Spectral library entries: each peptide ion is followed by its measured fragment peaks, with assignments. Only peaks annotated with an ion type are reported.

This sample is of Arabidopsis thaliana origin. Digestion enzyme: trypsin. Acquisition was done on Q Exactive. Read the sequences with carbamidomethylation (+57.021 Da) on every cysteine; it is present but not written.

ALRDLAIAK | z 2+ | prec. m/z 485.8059
  84.081 / 428 (imm K-NH3)
  86.097 / 999 (imm L/I)
  101.107 / 43 (imm K)
  129.102 / 796 (y(1)-H2O)
  130.086 / 486 (y(1)-NH3)
  147.113 / 797 (y(1))
  157.134 / 91 (a(2))
  200.139 / 140 (y(2)-H2O)
  201.122 / 65 (y(2)-NH3)
  218.150 / 622 (y(2))
  320.693 / 70 (b(6) 2+)
  331.233 / 47 (y(3))
  341.229 / 49 (b(3))
  456.257 / 95 (b(4))
  569.341 / 91 (b(5))
  612.384 / 112 (a(6))
  640.377 / 854 (b(6))
  725.466 / 344 (a(7))
  753.462 / 675 (b(7))
  796.506 / 223 (a(8))
  824.498 / 415 (b(8))
Estimated probability: 0.99

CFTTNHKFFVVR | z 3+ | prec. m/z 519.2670
  110.072 / 632 (imm H)
  120.081 / 735 (imm F)
  133.044 / 480 (a(1))
  158.092 / 122 (y(1)-NH3)
  175.119 / 300 (y(1))
  280.111 / 999 (a(2))
  466.777 / 141 (y(7) 2+)
  565.812 / 130 (y(9)-NH3 2+)
  574.322 / 240 (y(9) 2+)
  616.335 / 257 (y(10)-NH3 2+)
  624.848 / 423 (y(10) 2+)
  667.394 / 869 (y(5))
  698.376 / 173 (y(11) 2+)
  795.486 / 424 (y(6))
  932.545 / 113 (y(7))
Estimated probability: 0.99

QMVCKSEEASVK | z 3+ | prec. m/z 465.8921
  101.071 / 92 (a(1))
  102.056 / 142 (imm E)
  104.054 / 42 (imm M)
  129.103 / 999 (y(1)-H2O)
  130.087 / 391 (y(1)-NH3)
  133.043 / 250 (imm C(cam))
  147.113 / 560 (y(1))
  159.077 / 33 (int(AS))
  189.088 / 68 (int(SE-CO))
  217.081 / 52 (int(SE))
  232.112 / 133 (a(2))
  242.096 / 175 (b(2)-H2O)
  243.079 / 123 (b(2)-NH3)
  246.181 / 187 (y(2))
  260.107 / 163 (b(2))
  289.133 / 210 (int(CK))
  330.130 / 29 (int(EEA))
  333.215 / 142 (y(3))
  341.163 / 158 (b(3)-H2O)
  342.149 / 48 (b(3)-NH3)
  346.123 / 38 (int(SEE))
  358.665 / 41 (b(6)-H2O 2+)
  359.171 / 51 (b(3))
  404.250 / 234 (y(4))
  423.189 / 26 (b(7)-H2O 2+)
  430.725 / 42 (y(8)-NH3 2+)
  439.237 / 136 (y(8) 2+)
  459.889 / 509 (prec-H2O 3+)
  501.198 / 113 (b(4)-H2O)
  505.208 / 26 (int(CKSE))
  510.246 / 152 (y(9)-H2O 2+)
  515.284 / 58 (y(5)-H2O)
  519.251 / 623 (y(9) 2+)
  523.229 / 39 (b(9)-H2O 2+)
  533.293 / 254 (y(5))
  559.776 / 48 (y(10)-H2O 2+)
  566.738 / 52 (b(10)-H2O 2+)
  568.785 / 278 (y(10) 2+)
  616.272 / 31 (b(11)-H2O 2+)
  629.290 / 55 (b(5)-H2O)
  630.285 / 26 (b(5)-NH3)
  634.301 / 26 (y(11) 2+)
  644.323 / 62 (y(6)-H2O)
  662.338 / 146 (y(6))
  717.301 / 28 (b(6)-NH3)
  731.352 / 96 (y(7)-H2O)
  749.369 / 488 (y(7))
  877.466 / 221 (y(8))
  1037.484 / 74 (y(9))
  1132.467 / 33 (b(10)-H2O)
Estimated probability: 0.99